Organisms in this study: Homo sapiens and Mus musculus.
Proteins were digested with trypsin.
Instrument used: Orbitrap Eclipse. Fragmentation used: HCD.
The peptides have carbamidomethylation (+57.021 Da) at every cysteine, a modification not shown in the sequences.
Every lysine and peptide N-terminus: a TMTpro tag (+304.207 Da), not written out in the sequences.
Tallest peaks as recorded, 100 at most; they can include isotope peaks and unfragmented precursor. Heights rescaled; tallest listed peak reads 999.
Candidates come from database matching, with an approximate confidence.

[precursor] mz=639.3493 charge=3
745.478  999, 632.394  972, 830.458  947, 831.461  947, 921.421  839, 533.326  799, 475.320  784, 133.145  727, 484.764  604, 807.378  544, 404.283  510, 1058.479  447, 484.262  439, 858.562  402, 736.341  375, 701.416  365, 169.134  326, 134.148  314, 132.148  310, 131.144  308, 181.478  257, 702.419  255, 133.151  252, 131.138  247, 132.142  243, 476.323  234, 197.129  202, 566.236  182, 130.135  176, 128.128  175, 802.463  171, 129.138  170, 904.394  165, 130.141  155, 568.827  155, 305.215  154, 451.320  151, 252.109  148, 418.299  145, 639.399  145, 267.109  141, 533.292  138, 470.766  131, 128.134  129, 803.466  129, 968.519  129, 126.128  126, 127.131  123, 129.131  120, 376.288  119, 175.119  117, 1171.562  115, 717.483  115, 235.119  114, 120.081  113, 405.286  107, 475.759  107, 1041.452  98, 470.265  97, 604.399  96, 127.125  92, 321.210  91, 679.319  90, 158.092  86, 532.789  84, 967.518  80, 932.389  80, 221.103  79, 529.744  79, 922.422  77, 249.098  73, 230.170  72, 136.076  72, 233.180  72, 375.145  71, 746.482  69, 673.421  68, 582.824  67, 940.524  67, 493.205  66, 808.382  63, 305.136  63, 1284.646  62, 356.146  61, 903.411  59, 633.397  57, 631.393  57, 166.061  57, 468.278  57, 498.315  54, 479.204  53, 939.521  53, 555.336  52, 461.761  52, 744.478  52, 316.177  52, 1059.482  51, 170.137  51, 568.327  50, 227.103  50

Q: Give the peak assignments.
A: y1 175.119; y4 479.204; y5 566.236; y6 679.319; y7 736.341; y8 807.378; y9 921.421; y10 1058.479; y10^2 529.744; y11 1171.562; y12 1284.646; b1 418.299; b2 533.326; b3 632.394; b4 745.478; b5 858.562; b6^2 498.315; b7^2 555.336; y1-NH3 158.092; y3-NH3 375.145; y9-H2O 903.411; y9-NH3 904.394; y10-NH3 1041.452; a3 604.399; a4 717.483; int(HN) 252.109; cleaved tag 305.215; reporter 126.128; reporter 127.125; reporter 127.131; reporter 128.128; reporter 128.134; reporter 129.131; reporter 129.138; reporter 130.135; reporter 130.141; reporter 131.138; reporter 131.144; reporter 132.142; reporter 132.148; reporter 133.145; reporter 133.151; reporter 134.148; b3 M+1 633.397; b4 M+1 746.482; y8 M+1 808.382; y9 M+1 922.422; y10 M+1 1059.482

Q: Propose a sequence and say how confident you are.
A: LDVLIHNAGISSCGR
Posterior probability: 99%

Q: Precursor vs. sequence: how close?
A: A theoretical m/z of 639.3496 puts the error at -0.5 ppm.